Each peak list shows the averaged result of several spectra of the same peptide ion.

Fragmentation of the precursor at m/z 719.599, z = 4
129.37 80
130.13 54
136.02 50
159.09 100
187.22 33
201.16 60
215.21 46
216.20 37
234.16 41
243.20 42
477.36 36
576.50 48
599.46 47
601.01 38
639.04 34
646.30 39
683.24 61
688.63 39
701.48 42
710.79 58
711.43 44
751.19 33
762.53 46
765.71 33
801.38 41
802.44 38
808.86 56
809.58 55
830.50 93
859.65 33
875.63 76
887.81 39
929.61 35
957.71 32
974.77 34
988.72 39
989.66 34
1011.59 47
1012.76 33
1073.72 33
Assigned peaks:
- y2+, 234.16
- y4+, 477.36
- y5+, 576.50
- y7+, 762.53
- y8+, 875.63
- y9+, 988.72
- y14++, 765.71
- y15++, 808.86
- y22+++, 801.38
- b2+, 243.20
- b7+, 830.50
- b8+, 929.61
- b10+, 1073.72
- a2+, 215.21
- imm. W, 159.09
Top hit: IEMTHAFVSGWSEMSGHILSVVQDSK, confident
PTMs: none | Chemical formula: C126H195N33O40S2 | Share of listed intensity explained: 41% | Cleavages seen: 13 of 25 | Stretches of unproven order: I1-E2, M3-T4, H5-F7, S9-G10, E13-H17, S20-V21, Q23-D24, S25-K26

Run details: Material from Zea mays was analysed. Fragmentation was done with HCD. The fragment scans are low resolution (about ±0.5 m/z).